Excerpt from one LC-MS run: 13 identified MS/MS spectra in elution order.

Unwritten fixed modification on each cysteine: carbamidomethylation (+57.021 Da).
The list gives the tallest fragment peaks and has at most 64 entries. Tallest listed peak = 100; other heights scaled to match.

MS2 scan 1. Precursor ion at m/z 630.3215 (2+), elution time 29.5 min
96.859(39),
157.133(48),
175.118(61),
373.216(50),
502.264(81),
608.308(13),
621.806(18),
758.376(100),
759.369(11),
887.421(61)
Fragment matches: 175.118 y1 | 373.216 y3 | 502.264 y4 | 758.376 b7 | 887.421 b8 | 157.133 a2 | 621.806 precursor-NH3++
Candidate: ALSTRNDEPTR
Match confidence: very likely
PTMs: none
Formula: C50H86N18O20
Bonds covered: 3 of 10
Species: Pseudomonas aeruginosa

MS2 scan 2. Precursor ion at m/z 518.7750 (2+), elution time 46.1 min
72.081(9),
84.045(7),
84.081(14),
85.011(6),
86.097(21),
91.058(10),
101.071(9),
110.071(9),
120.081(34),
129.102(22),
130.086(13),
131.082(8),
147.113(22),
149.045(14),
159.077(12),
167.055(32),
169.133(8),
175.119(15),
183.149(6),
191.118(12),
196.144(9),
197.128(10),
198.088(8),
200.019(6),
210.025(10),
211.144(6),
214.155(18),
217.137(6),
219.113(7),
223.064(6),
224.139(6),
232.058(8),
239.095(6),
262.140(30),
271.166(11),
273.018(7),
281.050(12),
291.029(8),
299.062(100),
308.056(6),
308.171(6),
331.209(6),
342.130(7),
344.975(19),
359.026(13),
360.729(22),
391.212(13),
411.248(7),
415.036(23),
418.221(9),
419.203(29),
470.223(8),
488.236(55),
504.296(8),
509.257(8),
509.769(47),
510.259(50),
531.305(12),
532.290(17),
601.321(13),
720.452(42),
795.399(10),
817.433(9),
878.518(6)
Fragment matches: 147.113 y1 | 262.140 y2 | 488.236 y4 | 601.321 y5 | 795.399 y7 | 129.102 y1-H2O | 130.086 y1-NH3 | 470.223 y4-H2O | 224.139 b2-H2O | 418.221 b4-H2O | 419.203 b4-NH3 | 531.305 b5-H2O | 532.290 b5-NH3 | 101.071 a1 | 214.155 a2 | 509.769 precursor-H2O++ | 510.259 precursor-NH3++ | 308.171 int. LGH | 342.130 int. PED | 84.045 immonium E-H2O | 84.081 immonium K-NH3 | 86.097 immonium L/I | 110.071 immonium H
Candidate: QLGHLPEDK
Match confidence: near certain
PTMs: none
Formula: C45H73N13O15
Bonds covered: 5 of 8
Species: Pseudomonas aeruginosa

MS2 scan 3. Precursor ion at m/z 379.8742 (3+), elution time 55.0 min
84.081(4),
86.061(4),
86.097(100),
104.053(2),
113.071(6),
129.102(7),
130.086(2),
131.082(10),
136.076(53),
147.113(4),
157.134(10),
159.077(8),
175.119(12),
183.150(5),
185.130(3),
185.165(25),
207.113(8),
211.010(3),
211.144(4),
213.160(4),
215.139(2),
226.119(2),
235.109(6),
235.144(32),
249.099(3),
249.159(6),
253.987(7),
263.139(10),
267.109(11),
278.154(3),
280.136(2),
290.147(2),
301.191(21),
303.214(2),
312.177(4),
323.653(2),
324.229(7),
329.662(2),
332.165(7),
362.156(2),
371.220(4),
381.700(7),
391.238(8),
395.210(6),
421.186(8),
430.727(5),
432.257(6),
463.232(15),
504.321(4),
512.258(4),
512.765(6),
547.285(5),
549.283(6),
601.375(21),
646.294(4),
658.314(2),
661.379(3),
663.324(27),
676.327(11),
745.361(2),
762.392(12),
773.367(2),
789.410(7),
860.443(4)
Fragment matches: 175.119 y1 | 290.147 y2 | 421.186 y3 | 549.283 y4 | 663.324 y5 | 332.165 y5++ | 762.392 y6 | 381.700 y6++ | 463.232 y7++ | 512.765 y8++ | 213.160 b2 | 646.294 y5-NH3 | 323.653 y5-NH3++ | 745.361 y6-NH3 | 185.165 a2 | 235.144 int. VY-CO | 263.139 int. VY | 84.081 immonium K-NH3 | 86.097 immonium L/I | 104.053 immonium M | 136.076 immonium Y
Candidate: IVYVNKMDR
Match confidence: near certain
PTMs: none
Formula: C50H84N14O14S
Bonds covered: 8 of 8
Species: Pseudomonas aeruginosa

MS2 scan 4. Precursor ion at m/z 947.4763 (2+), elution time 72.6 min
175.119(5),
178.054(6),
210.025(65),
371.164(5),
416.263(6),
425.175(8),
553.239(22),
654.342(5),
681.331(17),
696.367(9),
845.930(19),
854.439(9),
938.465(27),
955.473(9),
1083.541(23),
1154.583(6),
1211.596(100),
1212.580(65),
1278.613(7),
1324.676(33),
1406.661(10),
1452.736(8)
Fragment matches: 175.119 y1 | 696.367 y6 | 854.439 y8 | 955.473 y9 | 1083.541 y10 | 1154.583 y11 | 1211.596 y12 | 1324.676 y13 | 1452.736 y14 | 654.342 y13-NH3++ | 425.175 b4-NH3 | 553.239 b5-NH3 | 938.465 precursor-H2O++ | 371.164 int. NQQ
Candidate: QANQQIGAQTSAYSGLTR
Match confidence: near certain
PTMs: none
Formula: C78H128N26O29
Bonds covered: 9 of 17

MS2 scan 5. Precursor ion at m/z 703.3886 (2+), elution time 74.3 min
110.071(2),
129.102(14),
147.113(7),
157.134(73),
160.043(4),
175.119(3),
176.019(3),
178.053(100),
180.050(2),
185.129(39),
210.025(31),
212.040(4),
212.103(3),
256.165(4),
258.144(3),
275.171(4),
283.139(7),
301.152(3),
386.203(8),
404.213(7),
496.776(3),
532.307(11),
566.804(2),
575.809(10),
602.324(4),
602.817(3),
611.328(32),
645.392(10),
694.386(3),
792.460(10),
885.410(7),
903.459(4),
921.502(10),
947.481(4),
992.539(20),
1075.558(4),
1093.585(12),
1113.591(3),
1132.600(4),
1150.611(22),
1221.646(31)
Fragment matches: 147.113 y1 | 275.171 y2 | 404.213 y3 | 532.307 y4 | 645.392 y5 | 792.460 y6 | 921.502 y7 | 992.539 y8 | 496.776 y8++ | 1093.585 y9 | 1150.611 y10 | 575.809 y10++ | 1221.646 y11 | 611.328 y11++ | 185.129 b2 | 256.165 b3 | 129.102 y1-H2O | 258.144 y2-NH3 | 386.203 y3-H2O | 1132.600 y10-H2O | 566.804 y10-H2O++ | 602.324 y11-H2O++ | 602.817 y11-NH3++ | 1113.591 b11-H2O | 157.134 a2 | 694.386 precursor-H2O++ | 301.152 int. AGTA
Candidate: AIAGTAEFLKEQK
Match confidence: near certain
PTMs: none
Formula: C63H104N16O20
Bonds covered: 11 of 12
Species: Pseudomonas aeruginosa

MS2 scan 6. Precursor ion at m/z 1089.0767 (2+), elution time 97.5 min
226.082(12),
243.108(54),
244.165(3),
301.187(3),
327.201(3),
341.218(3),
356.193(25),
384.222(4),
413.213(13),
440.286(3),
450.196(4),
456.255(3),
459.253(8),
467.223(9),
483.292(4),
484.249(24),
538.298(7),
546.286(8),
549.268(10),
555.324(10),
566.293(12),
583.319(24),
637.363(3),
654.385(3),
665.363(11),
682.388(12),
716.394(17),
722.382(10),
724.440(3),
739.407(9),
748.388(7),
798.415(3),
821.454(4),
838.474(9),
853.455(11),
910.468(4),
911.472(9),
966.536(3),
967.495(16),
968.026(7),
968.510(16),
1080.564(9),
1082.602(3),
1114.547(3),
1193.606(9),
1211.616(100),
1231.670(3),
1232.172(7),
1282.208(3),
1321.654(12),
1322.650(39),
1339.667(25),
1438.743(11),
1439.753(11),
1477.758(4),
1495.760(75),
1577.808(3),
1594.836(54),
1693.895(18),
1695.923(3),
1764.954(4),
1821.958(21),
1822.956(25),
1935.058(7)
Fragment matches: 244.165 y2 | 301.187 y3 | 459.253 y5 | 546.286 y6 | 716.394 y8 | 853.455 y9 | 910.468 y10 | 967.495 y11 | 1114.547 y12 | 1211.616 y13 | 1339.667 y14 | 1438.743 y15 | 1495.760 y16 | 748.388 y16++ | 1594.836 y17 | 1693.895 y18 | 1764.954 y19 | 1821.958 y20 | 911.472 y20++ | 1935.058 y21 | 968.026 y21++ | 243.108 b2 | 356.193 b3 | 413.213 b4 | 484.249 b5 | 583.319 b6 | 682.388 b7 | 739.407 b8 | 838.474 b9 | 966.536 b10 | 384.222 y4-H2O | 549.268 y12-NH3++ | 1193.606 y13-H2O | 1321.654 y14-H2O | 1322.650 y14-NH3 | 1477.758 y16-H2O | 1577.808 y17-NH3 | 226.082 b2-NH3 | 467.223 b5-NH3 | 566.293 b6-NH3 | 665.363 b7-NH3 | 722.382 b8-NH3 | 821.454 b9-NH3 | 456.255 a5 | 555.324 a6 | 1080.564 precursor-NH3++ | 327.201 int. GAVV | 341.218 int. IGAV | 1439.753 y15 M+1 | 1822.956 y20 M+1
Candidate: NQIGAVVGVQPFGGHGLSGTGPK
Match confidence: near certain
PTMs: none
Formula: C96H153N29O29
Bonds covered: 18 of 22
Species: Pseudomonas aeruginosa

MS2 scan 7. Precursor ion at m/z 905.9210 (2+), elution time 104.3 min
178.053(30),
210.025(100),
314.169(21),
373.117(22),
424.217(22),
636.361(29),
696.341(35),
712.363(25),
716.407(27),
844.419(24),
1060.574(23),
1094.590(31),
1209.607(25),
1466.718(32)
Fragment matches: 424.217 y4 | 636.361 y6 | 1094.590 y10 | 1209.607 y11 | 1466.718 y13 | 373.117 int. PCD
Candidate: ADGTPCDPDFVIVGYGK
Match confidence: very likely
PTMs: only the fixed ones
Formula: C80H119N19O27S
Bonds covered: 5 of 16
Species: Pseudomonas aeruginosa

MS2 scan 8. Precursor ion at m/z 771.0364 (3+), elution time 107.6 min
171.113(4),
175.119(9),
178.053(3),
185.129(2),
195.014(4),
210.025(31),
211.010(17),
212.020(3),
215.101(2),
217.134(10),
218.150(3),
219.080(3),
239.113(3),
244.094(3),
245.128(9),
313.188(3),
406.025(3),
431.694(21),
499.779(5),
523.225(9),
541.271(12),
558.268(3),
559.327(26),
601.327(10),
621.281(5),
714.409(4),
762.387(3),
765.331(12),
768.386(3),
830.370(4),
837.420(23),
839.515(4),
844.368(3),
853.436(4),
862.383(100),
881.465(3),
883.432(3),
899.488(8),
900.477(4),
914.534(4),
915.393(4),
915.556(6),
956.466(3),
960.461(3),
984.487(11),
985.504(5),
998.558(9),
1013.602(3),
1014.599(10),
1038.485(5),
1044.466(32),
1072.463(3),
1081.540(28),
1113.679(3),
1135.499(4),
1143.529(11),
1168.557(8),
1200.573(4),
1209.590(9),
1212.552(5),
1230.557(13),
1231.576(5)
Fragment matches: 218.150 y2 | 559.327 y5 | 837.420 y7 | 984.487 y8 | 1081.540 y9 | 541.271 y9++ | 1168.557 y10 | 215.101 b2 | 1044.466 b10 | 1143.529 b11 | 1230.557 b12 | 1212.552 b12-H2O | 1038.485 b19-H2O++
Candidate: VDSGVREGDEVSPFYDPMLAK
Match confidence: very likely
PTMs: none
Formula: C101H155N25O35S
Bonds covered: 8 of 20
Species: Pseudomonas aeruginosa

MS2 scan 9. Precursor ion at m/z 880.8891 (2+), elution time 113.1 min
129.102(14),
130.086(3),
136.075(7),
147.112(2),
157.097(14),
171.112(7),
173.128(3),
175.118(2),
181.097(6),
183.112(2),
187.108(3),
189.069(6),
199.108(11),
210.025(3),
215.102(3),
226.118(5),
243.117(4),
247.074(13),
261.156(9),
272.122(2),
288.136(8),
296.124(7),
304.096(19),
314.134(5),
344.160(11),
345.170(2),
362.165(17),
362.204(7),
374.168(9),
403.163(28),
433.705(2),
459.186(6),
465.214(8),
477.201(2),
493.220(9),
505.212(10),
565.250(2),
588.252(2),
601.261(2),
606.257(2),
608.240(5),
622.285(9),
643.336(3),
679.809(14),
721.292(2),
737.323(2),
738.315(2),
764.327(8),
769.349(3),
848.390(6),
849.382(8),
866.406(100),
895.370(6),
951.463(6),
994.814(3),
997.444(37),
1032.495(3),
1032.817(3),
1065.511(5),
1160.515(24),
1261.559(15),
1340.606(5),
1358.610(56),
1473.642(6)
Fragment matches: 147.112 y1 | 261.156 y2 | 362.204 y3 | 622.285 y5 | 769.349 y6 | 866.406 y7 | 433.705 y7++ | 997.444 y8 | 1160.515 y9 | 1261.559 y10 | 1358.610 y11 | 679.809 y11++ | 1473.642 y12 | 737.323 y12++ | 157.097 b2 | 288.136 b3 | 403.163 b4 | 601.261 b6 | 764.327 b7 | 895.370 b8 | 130.086 y1-NH3 | 848.390 y7-H2O | 849.382 y7-NH3 | 1340.606 y11-H2O | 129.102 a2 | 171.112 int. PT-CO | 181.097 int. PT-H2O | 189.069 int. GM | 199.108 int. PT | 247.074 int. MD | 296.124 int. DPT-H2O | 304.096 int. GMD | 314.134 int. DPT | 374.168 int. PFE | 505.212 int. MPFE | 606.257 int. PFEMT | 136.075 immonium Y
Candidate: VGMDPTYMPFEMTNK
Match confidence: near certain
PTMs: none
Formula: C77H117N17O24S3
Bonds covered: 12 of 14
Species: Pseudomonas aeruginosa

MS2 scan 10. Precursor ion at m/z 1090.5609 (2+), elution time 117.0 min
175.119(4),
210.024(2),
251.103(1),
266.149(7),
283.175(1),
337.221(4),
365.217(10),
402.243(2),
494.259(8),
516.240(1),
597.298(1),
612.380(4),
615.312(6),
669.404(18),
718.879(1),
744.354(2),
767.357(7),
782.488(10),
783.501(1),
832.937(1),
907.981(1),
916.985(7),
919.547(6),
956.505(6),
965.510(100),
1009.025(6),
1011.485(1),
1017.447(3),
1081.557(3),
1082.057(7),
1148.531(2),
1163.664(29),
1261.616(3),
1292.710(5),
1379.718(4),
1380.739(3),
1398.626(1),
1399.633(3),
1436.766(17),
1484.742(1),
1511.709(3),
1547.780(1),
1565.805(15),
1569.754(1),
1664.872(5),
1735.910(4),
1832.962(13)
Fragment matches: 175.119 y1 | 402.243 y3 | 612.380 y5 | 669.404 y6 | 782.488 y7 | 919.547 y8 | 1163.664 y10 | 1292.710 y11 | 1436.766 y13 | 718.879 y13++ | 1565.805 y14 | 1664.872 y15 | 832.937 y15++ | 1735.910 y16 | 1832.962 y17 | 916.985 y17++ | 965.510 y18++ | 1009.025 y19++ | 251.103 b2 | 516.240 b5 | 615.312 b6 | 744.354 b7 | 1017.447 b10 | 1398.626 b13 | 1511.709 b14 | 1547.780 y14-H2O | 907.981 y17-H2O++ | 956.505 y18-H2O++ | 597.298 b6-H2O | 1081.557 precursor-H2O++ | 1082.057 precursor-NH3++ | 266.149 int. PPA | 365.217 int. PPAV | 494.259 int. PPAVE
Candidate: YSPPAVEGSEPFHLGPINLR
Match confidence: near certain
PTMs: none
Formula: C100H150N26O29
Bonds covered: 15 of 19
Species: Pseudomonas aeruginosa

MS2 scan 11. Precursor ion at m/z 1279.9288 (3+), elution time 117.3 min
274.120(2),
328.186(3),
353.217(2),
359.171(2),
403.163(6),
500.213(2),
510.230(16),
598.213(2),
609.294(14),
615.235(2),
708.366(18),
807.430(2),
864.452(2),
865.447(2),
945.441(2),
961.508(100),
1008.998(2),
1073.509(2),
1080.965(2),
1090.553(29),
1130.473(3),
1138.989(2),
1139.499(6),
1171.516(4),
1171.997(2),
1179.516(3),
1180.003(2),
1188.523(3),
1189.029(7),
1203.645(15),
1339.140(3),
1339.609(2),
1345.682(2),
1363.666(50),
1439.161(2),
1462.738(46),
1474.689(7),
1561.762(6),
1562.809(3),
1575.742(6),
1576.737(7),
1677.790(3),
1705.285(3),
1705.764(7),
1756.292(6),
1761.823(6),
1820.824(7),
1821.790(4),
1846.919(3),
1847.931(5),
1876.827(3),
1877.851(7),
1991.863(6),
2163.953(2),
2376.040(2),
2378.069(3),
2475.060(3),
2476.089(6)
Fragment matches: 510.230 y4 | 609.294 y5 | 708.366 y6 | 807.430 y7 | 864.452 y8 | 961.508 y9 | 1090.553 y10 | 1203.645 y11 | 1363.666 y12 | 1462.738 y13 | 1846.919 y17 | 1705.285 y31++ | 328.186 b3 | 1575.742 b15 | 1761.823 b16 | 1876.827 b17 | 1991.863 b18 | 1138.989 b21++ | 2376.040 b22 | 1188.523 b22++ | 1439.161 b26++ | 1073.509 y10-NH3 | 1345.682 y12-H2O | 945.441 b10-NH3 | 1130.473 b21-NH3++ | 1179.516 b22-H2O++ | 1180.003 b22-NH3++ | 274.120 int. CL | 353.217 int. PGVV | 403.163 int. CLE | 500.213 int. CLEP | 1189.029 b22++ M+1 | 1576.737 b15 M+1 | 1847.931 y17 M+1
Candidate: VVETGGNSFAAEREQWDDGNNVVCLEPGVVVGYDR
Match confidence: near certain
PTMs: only the fixed ones
Formula: C164H249N47O58S
Bonds covered: 17 of 34
Species: Pseudomonas aeruginosa

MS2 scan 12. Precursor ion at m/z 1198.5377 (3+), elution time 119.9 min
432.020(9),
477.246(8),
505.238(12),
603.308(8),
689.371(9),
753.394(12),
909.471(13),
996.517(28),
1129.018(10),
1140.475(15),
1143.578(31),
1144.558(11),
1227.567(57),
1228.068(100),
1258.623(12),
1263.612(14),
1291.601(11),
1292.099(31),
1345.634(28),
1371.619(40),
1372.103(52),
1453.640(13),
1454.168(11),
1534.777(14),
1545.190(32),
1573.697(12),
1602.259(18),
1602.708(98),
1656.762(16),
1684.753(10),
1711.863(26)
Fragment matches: 753.394 y6 | 909.471 y8 | 996.517 y9 | 1143.578 y10 | 1258.623 y11 | 1345.634 y12 | 1227.567 y21++ | 1291.601 y23++ | 1371.619 y24++ | 1545.190 y27++ | 1573.697 y28++ | 505.238 b6 | 1140.475 b12 | 477.246 a6 | 1228.068 y21++ M+1 | 1292.099 y23++ M+1
Candidate: GGLYGGPSYCGAPTSQRNDYFSDFSGVYSQISR
Match confidence: very likely
PTMs: only the fixed ones
Formula: C157H225N43O53S
Bonds covered: 11 of 32
Species: Pseudomonas aeruginosa

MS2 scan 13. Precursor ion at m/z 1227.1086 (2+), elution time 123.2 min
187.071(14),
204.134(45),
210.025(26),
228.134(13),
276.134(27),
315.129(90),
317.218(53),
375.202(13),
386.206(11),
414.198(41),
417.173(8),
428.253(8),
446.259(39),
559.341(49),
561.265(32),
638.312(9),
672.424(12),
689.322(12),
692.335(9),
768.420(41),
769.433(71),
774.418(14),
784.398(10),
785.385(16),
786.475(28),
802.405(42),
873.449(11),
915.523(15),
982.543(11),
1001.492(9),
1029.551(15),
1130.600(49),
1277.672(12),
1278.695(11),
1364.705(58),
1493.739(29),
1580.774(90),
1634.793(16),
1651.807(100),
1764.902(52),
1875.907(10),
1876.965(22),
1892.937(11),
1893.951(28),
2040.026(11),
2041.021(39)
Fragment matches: 204.134 y2 | 317.218 y3 | 446.259 y4 | 559.341 y5 | 672.424 y6 | 786.475 y7 | 915.523 y8 | 1029.551 y9 | 1130.600 y10 | 1277.672 y11 | 1364.705 y12 | 1493.739 y13 | 1580.774 y14 | 1651.807 y15 | 1764.902 y16 | 1892.937 y17 | 2040.026 y18 | 187.071 b2 | 315.129 b3 | 414.198 b4 | 561.265 b5 | 689.322 b6 | 802.405 b7 | 873.449 b8 | 428.253 y4-H2O | 769.433 y7-NH3 | 1634.793 y15-NH3 | 1875.907 y17-NH3 | 784.398 b7-H2O | 785.385 b7-NH3 | 228.134 int. QV | 276.134 int. FQ | 375.202 int. QVF
Candidate: GEQVFQIASESFTNENLLELGK
Match confidence: near certain
PTMs: none
Formula: C108H169N27O38
Bonds covered: 19 of 21
Species: Pseudomonas aeruginosa

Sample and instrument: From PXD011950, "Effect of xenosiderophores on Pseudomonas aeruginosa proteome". Taxon: Pseudomonas aeruginosa PAO1. The study asks how Pseudomonas aeruginosa changes its proteome when it senses siderophores made by other microbes (xenosiderophores). PAO1 was grown under iron starvation with or without different xenosiderophores, and cell lysates were analysed by shotgun proteomics in biological triplicates. Sample conditions: strain: PAO1; material: cell lysate; medium: iron-starvation medium. The proteins underwent trypsin digestion. MS/MS acquired on Q Exactive.